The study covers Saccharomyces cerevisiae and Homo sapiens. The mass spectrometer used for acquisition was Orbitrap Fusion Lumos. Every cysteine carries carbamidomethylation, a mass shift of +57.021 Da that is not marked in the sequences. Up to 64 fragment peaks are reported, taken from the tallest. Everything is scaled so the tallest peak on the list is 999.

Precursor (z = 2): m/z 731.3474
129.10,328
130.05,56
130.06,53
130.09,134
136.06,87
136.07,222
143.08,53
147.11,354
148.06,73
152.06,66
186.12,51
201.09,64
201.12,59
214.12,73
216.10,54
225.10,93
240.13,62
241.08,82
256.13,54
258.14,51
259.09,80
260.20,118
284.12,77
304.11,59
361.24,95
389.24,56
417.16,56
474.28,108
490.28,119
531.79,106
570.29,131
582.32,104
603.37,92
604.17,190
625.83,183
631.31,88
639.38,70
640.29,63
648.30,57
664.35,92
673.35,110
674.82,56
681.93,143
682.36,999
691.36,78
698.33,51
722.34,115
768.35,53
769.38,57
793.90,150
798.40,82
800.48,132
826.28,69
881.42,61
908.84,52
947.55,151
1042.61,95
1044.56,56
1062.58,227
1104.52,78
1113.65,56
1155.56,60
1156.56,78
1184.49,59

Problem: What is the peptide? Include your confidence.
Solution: (ac)-ASTDFS(ph)KIETLK
Confidence: 0.99

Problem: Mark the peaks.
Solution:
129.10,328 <y(1)-H2O>
130.05,56 <?>
130.06,53 <?>
130.09,134 <y(1)-NH3>
136.06,87 <?>
136.07,222 <?>
143.08,53 <?>
147.11,354 <y(1)>
148.06,73 <?>
152.06,66 <?>
186.12,51 <?>
201.09,64 <b(2)>
201.12,59 <?>
214.12,73 <?>
216.10,54 <?>
225.10,93 <?>
240.13,62 <?>
241.08,82 <?>
256.13,54 <?>
258.14,51 <?>
259.09,80 <?>
260.20,118 <y(2)>
284.12,77 <b(3)-H2O>
304.11,59 <internal STD>
361.24,95 <y(3)>
389.24,56 <?>
417.16,56 <b(4)>
474.28,108 <y(8)-H3PO4 2+>
490.28,119 <y(4)>
531.79,106 <y(9)-H3PO4 2+>
570.29,131 <?>
582.32,104 <y(10)-H3PO4 2+>
603.37,92 <y(5)>
604.17,190 <?>
625.83,183 <y(11)-H3PO4 2+>
631.31,88 <y(10) 2+>
639.38,70 <?>
640.29,63 <?>
648.30,57 <?>
664.35,92 <?>
673.35,110 <?>
674.82,56 <y(11) 2+>
681.93,143 <?>
682.36,999 <prec-H3PO4 2+>
691.36,78 <?>
698.33,51 <?>
722.34,115 <prec-H2O 2+>
768.35,53 <?>
769.38,57 <?>
793.90,150 <?>
798.40,82 <?>
800.48,132 <y(7)-H3PO4>
826.28,69 <?>
881.42,61 <?>
908.84,52 <?>
947.55,151 <y(8)-H3PO4>
1042.61,95 <?>
1044.56,56 <?>
1062.58,227 <y(9)-H3PO4>
1104.52,78 <b(10)-H3PO4>
1113.65,56 <?>
1155.56,60 <?>
1156.56,78 <?>
1184.49,59 <b(10)-H2O>

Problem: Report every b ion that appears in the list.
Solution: b2 and b4.

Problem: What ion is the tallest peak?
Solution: The ion prec-H3PO4 2+ accounts for m/z 682.36: the whole peptide after loss of phosphoric acid.

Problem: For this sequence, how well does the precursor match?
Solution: theoretical_mz=731.3473; error=+0.2 ppm.